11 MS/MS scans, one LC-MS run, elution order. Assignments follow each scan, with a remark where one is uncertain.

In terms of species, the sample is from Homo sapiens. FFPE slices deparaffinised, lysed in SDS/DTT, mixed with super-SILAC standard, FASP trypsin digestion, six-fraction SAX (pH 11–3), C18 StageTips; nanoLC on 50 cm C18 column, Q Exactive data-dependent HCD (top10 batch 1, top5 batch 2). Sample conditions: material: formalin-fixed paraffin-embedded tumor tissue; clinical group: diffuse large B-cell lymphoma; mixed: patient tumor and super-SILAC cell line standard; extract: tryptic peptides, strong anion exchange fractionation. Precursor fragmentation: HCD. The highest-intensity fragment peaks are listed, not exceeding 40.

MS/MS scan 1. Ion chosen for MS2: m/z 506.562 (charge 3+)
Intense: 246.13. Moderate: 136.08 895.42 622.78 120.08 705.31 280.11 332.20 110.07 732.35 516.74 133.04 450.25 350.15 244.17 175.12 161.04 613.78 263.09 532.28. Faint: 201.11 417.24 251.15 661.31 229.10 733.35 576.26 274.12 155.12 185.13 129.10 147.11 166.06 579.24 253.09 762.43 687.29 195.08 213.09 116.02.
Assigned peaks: y1 at 175.12 | y3 at 417.24 | y4 at 532.28 | y5 at 661.31 | y6 at 732.35 | y7 at 895.42 | y8²⁺ at 516.74 | y10²⁺ at 622.78 | b2 at 274.12 | y10-H2O²⁺ at 613.78 | a1 at 133.04 | a2 at 246.13 | PN[+0.9840] internal at 213.09 | N[+0.9840]H internal at 253.09 | PN[+0.9840]H internal at 350.15 | imm H at 110.07 | imm Y at 136.08
Ranking:
  C[+57.0215]IPN[+0.9840]HYAEDLER [0.99]

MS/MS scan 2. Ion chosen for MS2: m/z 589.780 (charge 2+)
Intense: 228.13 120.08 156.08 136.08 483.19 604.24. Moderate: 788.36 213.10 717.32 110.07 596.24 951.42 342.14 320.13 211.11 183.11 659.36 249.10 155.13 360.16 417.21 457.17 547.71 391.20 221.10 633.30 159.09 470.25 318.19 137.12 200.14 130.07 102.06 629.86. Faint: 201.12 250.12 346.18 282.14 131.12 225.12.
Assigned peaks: y1 at 156.08 | y2 at 213.10 | y3 at 342.14 | y4 at 457.17 | y5 at 604.24 | y6 at 717.32 | y7 at 788.36 | y8 at 951.42 | b2 at 228.13 | b3 at 391.20 | b2-NH3 at 211.11 | a2 at 200.14 | imm E at 102.06 | imm H at 110.07 | imm F at 120.08 | imm Y at 136.08
Ranking:
  LNYAIFDEGH [0.99]

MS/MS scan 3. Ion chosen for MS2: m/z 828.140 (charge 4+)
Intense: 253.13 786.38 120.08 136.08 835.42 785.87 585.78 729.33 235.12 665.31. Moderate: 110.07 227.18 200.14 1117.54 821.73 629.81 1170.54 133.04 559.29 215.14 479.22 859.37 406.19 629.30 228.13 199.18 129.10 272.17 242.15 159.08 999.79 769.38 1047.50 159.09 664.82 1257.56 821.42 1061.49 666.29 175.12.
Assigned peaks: y2 at 253.13 | y4 at 479.22 | y8 at 859.37 | y11 at 1170.54 | y11²⁺ at 585.78 | y12²⁺ at 629.30 | y13²⁺ at 664.82 | y14²⁺ at 729.33 | y15²⁺ at 785.87 | y16²⁺ at 835.42 | b2 at 159.08 | y2-H2O at 235.12 | b20-NH3²⁺ at 1061.49 | NL-CO internal at 200.14 | TL internal at 215.14 | NL internal at 228.13 | LYE internal at 406.19 | imm H at 110.07 | imm C(cam) at 133.04 | imm Y at 136.08 | y13²⁺ iso1 at 665.31 | y15²⁺ iso1 at 786.38
Ranking:
  ASGPPGNEHLYENLC[+57.0215]VLEASPTLHGGEPEPH with an M+1 precursor [0.80]

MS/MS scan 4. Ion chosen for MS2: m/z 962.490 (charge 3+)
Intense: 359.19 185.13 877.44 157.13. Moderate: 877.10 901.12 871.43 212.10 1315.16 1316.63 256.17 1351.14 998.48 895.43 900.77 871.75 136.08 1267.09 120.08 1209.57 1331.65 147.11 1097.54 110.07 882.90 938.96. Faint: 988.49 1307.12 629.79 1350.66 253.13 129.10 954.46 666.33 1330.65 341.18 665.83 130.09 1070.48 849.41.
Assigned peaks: y1 at 147.11 | y3 at 359.19 | y8 at 998.48 | y9 at 1097.54 | y16²⁺ at 938.96 | y17²⁺ at 988.49 | y23²⁺ at 1315.16 | y23³⁺ at 877.10 | y24²⁺ at 1350.66 | b2 at 185.13 | b3 at 256.17 | y1-H2O at 129.10 | y1-NH3 at 130.09 | y3-H2O at 341.18 | a2 at 157.13 | PN internal at 212.10 | imm H at 110.07 | imm F at 120.08 | imm Y at 136.08 | y23³⁺ iso1 at 877.44
Ranking:
  AIAPNTNNLVIAHSDQQVFEYSIPDK with an M+1 precursor [0.85]

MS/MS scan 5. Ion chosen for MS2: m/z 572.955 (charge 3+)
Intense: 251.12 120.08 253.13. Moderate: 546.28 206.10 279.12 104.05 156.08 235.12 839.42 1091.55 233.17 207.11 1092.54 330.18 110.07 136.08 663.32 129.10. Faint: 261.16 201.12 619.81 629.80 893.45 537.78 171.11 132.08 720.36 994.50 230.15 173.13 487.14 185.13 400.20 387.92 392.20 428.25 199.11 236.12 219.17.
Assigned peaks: y1 at 156.08 | y2 at 253.13 | y3 at 400.20 | y7 at 893.45 | y8 at 994.50 | y9 at 1091.55 | y9²⁺ at 546.28 | y10²⁺ at 619.81 | y11²⁺ at 663.32 | b2 at 279.12 | b3 at 392.20 | y2-H2O at 235.12 | a2 at 251.12 | PT-CO internal at 171.11 | LS-CO internal at 173.13 | PT internal at 199.11 | LS internal at 201.12 | TK internal at 230.15 | FL-CO internal at 233.17 | FL internal at 261.16 | PTTK internal at 428.25 | imm M at 104.05 | imm H at 110.07 | imm F at 120.08 | imm Y at 136.08
Ranking:
  MFLSFPTTKTYFPH [0.99]

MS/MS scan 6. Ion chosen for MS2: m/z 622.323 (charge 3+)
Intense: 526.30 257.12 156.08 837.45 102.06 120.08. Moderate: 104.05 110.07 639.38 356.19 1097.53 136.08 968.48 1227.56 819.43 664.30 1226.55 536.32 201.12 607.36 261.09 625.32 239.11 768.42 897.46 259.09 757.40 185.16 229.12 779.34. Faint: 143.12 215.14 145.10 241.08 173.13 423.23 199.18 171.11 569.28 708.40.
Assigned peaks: y1 at 156.08 | y2 at 257.12 | y3 at 356.19 | y5 at 526.30 | y6 at 639.38 | y7 at 768.42 | y8 at 897.46 | b4 at 423.23 | b5 at 536.32 | b6 at 607.36 | b7 at 708.40 | b8 at 837.45 | b9 at 968.48 | b10 at 1097.53 | b11 at 1226.55 | y2-H2O at 239.11 | b8-H2O at 819.43 | a2 at 145.10 | LG-CO internal at 143.12 | LG internal at 171.11 | VT-CO internal at 173.13 | VT internal at 201.12 | EE-H2O internal at 241.08 | EE internal at 259.09 | EM internal at 261.09 | imm E at 102.06 | imm M at 104.05 | imm H at 110.07 | b11 iso1 at 1227.56
Ranking:
  TALHLATEMEELGLVTH [0.99]

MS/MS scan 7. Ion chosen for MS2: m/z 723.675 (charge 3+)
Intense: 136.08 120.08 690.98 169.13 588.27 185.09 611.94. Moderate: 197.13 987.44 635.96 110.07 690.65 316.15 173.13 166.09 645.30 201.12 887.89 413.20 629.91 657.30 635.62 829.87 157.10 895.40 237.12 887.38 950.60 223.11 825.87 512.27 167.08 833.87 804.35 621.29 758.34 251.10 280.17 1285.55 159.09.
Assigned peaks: y1 at 166.09 | y2 at 237.12 | y6 at 657.30 | y7 at 758.34 | y8 at 895.40 | y11 at 1285.55 | y18³⁺ at 690.65 | b2 at 197.13 | b5 at 512.27 | a2 at 169.13 | SID internal at 316.15 | PSID internal at 413.20 | imm H at 110.07 | imm F at 120.08 | y18³⁺ iso1 at 690.98
Ranking:
  VPSIDVLC[+57.0215]NEFHTPHDAAF [0.90]

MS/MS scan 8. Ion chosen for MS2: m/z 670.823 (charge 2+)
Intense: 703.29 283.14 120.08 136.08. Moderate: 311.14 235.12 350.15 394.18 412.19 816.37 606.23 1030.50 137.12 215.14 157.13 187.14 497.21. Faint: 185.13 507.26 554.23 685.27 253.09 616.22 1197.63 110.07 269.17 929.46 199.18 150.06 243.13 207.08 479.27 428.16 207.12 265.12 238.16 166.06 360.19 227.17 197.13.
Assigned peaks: y1 at 150.06 | y2 at 207.08 | y5 at 606.23 | y6 at 703.29 | y7 at 816.37 | y8 at 929.46 | y9 at 1030.50 | b2 at 311.14 | b3 at 412.19 | y6-H2O at 685.27 | b3-H2O at 394.18 | b4-H2O at 507.26 | a2 at 283.14 | TL-CO internal at 187.14 | TL-H2O internal at 197.13 | LI-CO internal at 199.18 | PH-CO internal at 207.12 | TL internal at 215.14 | LI internal at 227.17 | PH internal at 235.12 | HD internal at 253.09 | YT internal at 265.12 | PHD internal at 350.15 | PHDF internal at 497.21 | PHDFG internal at 554.23 | imm H at 110.07 | imm F at 120.08 | imm Y at 136.08
Ranking:
  FYTLIPHDFGM [0.99]

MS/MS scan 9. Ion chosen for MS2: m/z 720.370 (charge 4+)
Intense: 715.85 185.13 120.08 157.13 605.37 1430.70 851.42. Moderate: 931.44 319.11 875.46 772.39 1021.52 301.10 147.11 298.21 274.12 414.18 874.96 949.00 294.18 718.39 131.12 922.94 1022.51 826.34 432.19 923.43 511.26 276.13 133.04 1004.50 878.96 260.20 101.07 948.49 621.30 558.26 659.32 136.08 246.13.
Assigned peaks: y1 at 147.11 | y2 at 294.18 | y5 at 605.37 | y12 at 1430.70 | y12²⁺ at 715.85 | y13²⁺ at 772.39 | y15²⁺ at 851.42 | y16²⁺ at 931.44 | y16³⁺ at 621.30 | y16-NH3²⁺ at 922.94 | AL-CO internal at 157.13 | AL internal at 185.13 | LC[+57.0215]-CO internal at 246.13 | LC[+57.0215] internal at 274.12 | ALL internal at 298.21 | C[+57.0215]GT-H2O internal at 301.10 | C[+57.0215]GT internal at 319.11 | LC[+57.0215]GT internal at 432.19 | imm F at 120.08 | imm C(cam) at 133.04 | imm Y at 136.08
Ranking:
  SSGVILYALLC[+57.0215]GTLPFDDDHVPTLFK [0.90]

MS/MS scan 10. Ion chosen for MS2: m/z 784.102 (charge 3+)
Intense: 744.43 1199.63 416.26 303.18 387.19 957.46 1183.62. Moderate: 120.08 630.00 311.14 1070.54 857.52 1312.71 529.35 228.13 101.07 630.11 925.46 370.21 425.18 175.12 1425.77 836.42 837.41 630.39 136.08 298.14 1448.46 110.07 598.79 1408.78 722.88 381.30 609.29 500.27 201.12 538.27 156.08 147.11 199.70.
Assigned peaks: y1 at 175.12 | y2 at 303.18 | y3 at 416.26 | y4 at 529.35 | y5 at 630.39 | y6 at 744.43 | y7 at 857.52 | y10 at 1199.63 | y11 at 1312.71 | b10 at 925.46 | y12-NH3 at 1408.78 | b3-H2O at 311.14 | b5-H2O at 425.18 | b6-H2O at 538.27 | b7-H2O at 609.29 | b9-H2O at 836.42 | b9-NH3 at 837.41 | NI internal at 228.13 | imm Q at 101.07
Ranking:
  EAQGGLANIAILNNNLNTLIQR [0.90]

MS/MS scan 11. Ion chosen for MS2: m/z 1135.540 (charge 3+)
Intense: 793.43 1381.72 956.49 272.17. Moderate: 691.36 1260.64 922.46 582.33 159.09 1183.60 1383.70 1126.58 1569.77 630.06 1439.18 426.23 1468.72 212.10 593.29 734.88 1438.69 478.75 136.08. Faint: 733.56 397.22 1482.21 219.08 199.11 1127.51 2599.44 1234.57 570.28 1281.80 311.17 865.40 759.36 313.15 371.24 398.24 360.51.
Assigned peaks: y2 at 272.17 | y3 at 371.24 | y5 at 582.33 | y7 at 793.43 | y7²⁺ at 397.22 | y8 at 956.49 | y8²⁺ at 478.75 | y10 at 1126.58 | y11 at 1183.60 | y13 at 1381.72 | y13²⁺ at 691.36 | y14²⁺ at 734.88 | y15 at 1569.77 | b2 at 219.08 | PT internal at 199.11 | PN internal at 212.10 | PNV internal at 311.17 | PTGGI internal at 426.23 | imm Y at 136.08 | imm W at 159.09
Ranking:
  SMPVTSSSFFGAASQYWTSPTGGIYPNPNVPR with an M+1 precursor [0.70]
  SMPVTSSSFFGAASQ[+0.9840]YWTSPTGGIYPNPNVPR [0.15]
The extra dalton could be deamidation or an isotope peak.